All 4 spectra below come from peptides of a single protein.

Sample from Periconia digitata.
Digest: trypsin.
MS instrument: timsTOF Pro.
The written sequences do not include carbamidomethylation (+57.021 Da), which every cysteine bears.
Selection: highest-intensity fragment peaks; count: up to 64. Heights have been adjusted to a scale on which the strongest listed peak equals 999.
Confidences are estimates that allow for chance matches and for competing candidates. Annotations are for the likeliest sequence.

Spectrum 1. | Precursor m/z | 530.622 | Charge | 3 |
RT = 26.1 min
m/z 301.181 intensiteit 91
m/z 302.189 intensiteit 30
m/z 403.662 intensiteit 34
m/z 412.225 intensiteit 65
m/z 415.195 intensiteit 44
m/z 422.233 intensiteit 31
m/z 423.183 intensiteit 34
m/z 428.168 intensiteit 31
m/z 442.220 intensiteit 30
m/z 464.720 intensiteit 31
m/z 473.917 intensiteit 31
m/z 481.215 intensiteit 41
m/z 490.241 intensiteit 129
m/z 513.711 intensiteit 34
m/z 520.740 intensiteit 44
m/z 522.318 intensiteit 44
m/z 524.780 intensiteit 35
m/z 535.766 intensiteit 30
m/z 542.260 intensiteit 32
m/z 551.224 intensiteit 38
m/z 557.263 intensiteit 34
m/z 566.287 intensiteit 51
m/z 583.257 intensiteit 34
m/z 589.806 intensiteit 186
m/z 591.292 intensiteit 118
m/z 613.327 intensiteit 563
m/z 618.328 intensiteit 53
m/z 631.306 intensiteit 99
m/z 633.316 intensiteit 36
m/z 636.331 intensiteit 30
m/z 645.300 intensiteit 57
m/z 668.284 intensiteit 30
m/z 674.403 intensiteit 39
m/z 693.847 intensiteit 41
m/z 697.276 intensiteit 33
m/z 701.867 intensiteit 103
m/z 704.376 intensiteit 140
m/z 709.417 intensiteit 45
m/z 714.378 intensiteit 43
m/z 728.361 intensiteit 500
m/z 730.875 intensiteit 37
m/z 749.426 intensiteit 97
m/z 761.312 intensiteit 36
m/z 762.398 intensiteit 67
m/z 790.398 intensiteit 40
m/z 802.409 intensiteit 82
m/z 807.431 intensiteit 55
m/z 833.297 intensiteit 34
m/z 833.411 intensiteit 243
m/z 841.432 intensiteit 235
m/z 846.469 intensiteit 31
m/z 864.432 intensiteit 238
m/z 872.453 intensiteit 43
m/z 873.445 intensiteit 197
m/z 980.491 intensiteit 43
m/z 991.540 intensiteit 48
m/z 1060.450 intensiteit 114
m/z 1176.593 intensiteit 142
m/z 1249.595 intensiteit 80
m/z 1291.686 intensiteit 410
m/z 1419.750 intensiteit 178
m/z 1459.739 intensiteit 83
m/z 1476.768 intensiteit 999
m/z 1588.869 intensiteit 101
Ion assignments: y_3 301.181, y_11++ 589.806, y_6 613.327, b_12-H2O++ 636.331, y_13-NH3++ 701.867, y_7 728.361, b_7 749.426, y_8 841.432, y_12 1291.686, y_13 1419.750, y_14-NH3 1459.739, y_14 1476.768
Peptide call: LGQISLHIDPSQPGK, probability 0.99

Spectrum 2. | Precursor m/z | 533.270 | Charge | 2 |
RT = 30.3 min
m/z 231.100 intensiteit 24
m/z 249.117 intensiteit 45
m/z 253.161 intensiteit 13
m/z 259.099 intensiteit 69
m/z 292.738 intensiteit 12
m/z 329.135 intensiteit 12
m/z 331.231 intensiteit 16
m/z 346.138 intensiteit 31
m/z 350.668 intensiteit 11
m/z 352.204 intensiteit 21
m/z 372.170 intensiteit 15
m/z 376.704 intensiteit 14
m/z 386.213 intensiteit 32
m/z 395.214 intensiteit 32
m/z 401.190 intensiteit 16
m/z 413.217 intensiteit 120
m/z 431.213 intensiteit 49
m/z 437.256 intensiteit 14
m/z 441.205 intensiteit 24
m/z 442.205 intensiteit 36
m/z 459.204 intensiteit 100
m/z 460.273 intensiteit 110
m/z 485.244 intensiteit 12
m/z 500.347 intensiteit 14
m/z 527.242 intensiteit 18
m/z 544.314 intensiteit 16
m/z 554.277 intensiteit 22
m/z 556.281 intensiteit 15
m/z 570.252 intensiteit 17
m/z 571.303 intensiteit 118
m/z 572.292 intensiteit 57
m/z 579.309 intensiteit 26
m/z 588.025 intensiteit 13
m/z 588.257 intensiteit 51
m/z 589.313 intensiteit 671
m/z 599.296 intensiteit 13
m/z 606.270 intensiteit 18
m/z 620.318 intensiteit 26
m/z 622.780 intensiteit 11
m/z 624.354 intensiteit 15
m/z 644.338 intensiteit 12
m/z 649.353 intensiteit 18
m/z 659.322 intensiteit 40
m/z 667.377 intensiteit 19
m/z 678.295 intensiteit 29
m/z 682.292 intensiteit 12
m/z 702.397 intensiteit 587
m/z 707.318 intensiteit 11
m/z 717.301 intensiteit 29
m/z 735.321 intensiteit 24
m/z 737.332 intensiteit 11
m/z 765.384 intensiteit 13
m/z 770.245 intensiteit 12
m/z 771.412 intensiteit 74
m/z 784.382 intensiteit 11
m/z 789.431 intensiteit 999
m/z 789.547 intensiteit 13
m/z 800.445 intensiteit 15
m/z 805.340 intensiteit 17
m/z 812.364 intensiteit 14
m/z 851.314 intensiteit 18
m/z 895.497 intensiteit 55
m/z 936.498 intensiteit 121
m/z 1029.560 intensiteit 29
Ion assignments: a_2 249.117, y_3 331.231, b_3-H2O 346.138, internal LEE 372.170, y_7-H2O++ 386.213, y_7++ 395.214, internal SLEE 459.204, y_4 460.273, y_5-H2O 571.303, y_5-NH3 572.292, b_5-H2O 588.257, y_5 589.313, b_5 606.270, y_6 702.397, a_6 707.318, b_6-H2O 717.301, b_6 735.321, y_7-H2O 771.412, y_7 789.431, y_8 936.498
Peptide call: EFSLEEIAK, probability 0.99

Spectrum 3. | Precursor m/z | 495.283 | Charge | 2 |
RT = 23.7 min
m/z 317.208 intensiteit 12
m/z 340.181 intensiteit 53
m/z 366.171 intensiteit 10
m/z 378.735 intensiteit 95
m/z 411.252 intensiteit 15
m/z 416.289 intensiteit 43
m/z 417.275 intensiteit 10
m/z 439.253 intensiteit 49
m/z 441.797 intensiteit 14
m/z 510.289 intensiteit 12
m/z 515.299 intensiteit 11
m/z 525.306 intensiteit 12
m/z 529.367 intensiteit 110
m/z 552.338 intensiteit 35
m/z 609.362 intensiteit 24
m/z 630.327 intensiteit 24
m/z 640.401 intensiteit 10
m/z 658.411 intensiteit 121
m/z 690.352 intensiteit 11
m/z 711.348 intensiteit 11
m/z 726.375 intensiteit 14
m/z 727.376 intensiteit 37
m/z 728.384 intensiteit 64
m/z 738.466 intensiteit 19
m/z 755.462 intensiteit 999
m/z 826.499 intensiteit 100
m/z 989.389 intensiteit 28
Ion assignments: y_4 416.289, internal PEIV 439.253, y_5 529.367, internal PEIVI 552.338, internal PEIVIG 609.362, y_6-H2O 640.401, y_6 658.411, y_7 755.462, y_8 826.499
Peptide call: YAPEIVIGK, probability 0.99

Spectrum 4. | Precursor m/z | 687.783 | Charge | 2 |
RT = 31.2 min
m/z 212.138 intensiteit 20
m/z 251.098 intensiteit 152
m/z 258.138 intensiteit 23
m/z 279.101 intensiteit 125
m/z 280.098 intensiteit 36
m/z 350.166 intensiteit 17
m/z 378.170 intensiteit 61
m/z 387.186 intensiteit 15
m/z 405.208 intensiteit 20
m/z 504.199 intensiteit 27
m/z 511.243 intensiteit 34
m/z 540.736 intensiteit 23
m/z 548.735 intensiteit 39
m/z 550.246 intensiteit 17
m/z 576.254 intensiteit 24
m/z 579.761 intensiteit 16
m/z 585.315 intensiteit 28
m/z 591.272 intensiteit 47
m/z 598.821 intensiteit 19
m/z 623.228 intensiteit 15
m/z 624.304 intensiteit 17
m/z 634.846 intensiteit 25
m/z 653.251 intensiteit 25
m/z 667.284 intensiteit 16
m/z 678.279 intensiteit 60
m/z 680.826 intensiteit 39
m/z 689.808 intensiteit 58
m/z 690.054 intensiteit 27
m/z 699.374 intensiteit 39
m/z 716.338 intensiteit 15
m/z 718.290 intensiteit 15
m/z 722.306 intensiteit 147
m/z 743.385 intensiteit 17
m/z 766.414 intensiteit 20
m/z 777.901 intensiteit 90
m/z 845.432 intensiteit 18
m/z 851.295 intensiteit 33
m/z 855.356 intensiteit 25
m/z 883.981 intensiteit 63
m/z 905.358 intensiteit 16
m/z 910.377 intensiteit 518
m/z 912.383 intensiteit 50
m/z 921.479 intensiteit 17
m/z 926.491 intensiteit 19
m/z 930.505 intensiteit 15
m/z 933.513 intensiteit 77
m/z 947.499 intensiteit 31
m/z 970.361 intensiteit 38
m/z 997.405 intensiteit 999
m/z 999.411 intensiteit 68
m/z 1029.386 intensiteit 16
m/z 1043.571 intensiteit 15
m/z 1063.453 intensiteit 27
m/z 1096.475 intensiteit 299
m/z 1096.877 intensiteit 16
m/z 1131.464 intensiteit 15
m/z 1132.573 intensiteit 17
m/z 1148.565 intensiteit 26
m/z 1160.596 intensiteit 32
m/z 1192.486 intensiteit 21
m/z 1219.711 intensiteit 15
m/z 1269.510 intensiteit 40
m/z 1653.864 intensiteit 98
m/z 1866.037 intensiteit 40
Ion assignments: a_2 251.098, y_2-H2O 258.138, b_2 279.101, a_3 350.166, b_3 378.170, y_3-H2O 387.186, b_5-H2O 504.199, y_9++ 548.735, y_4 591.272, b_6 653.251, y_5 722.306, y_7 910.377, b_8 970.361, y_8 997.405, y_9 1096.475
Peptide call: DYVSGMMWEEK, probability 0.99

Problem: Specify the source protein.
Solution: fumarate reductase (NADH) (PDIGIT_LOCUS4557, A0A9W4UC20).

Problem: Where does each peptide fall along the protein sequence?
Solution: DYVSGMMWEEK (293-303), LGQISLHIDPSQPGK (479-493), EFSLEEIAK (552-560), YAPEIVIGK (616-624).

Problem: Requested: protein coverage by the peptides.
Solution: Out of 634 residues, 44; that is 7%.